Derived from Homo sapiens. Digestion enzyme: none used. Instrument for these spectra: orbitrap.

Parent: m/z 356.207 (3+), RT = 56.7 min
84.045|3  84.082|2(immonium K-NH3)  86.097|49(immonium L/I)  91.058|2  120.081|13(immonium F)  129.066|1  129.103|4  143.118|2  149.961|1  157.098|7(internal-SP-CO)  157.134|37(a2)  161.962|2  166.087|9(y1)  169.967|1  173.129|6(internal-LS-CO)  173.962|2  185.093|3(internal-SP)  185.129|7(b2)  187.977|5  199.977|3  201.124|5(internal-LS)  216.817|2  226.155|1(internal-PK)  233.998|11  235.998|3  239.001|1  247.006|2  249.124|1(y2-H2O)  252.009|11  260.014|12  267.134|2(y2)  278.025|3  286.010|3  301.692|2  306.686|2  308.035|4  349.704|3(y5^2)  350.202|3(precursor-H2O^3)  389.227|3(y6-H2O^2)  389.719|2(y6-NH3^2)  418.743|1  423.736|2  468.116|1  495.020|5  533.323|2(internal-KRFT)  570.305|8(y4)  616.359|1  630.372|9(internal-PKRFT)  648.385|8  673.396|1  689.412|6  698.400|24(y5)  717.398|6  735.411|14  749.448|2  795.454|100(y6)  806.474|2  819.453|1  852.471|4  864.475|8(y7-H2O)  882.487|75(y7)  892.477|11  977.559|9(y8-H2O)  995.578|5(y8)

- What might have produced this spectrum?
  ALSPKRFTF
Match confidence: almost certain, 99%
Next best: none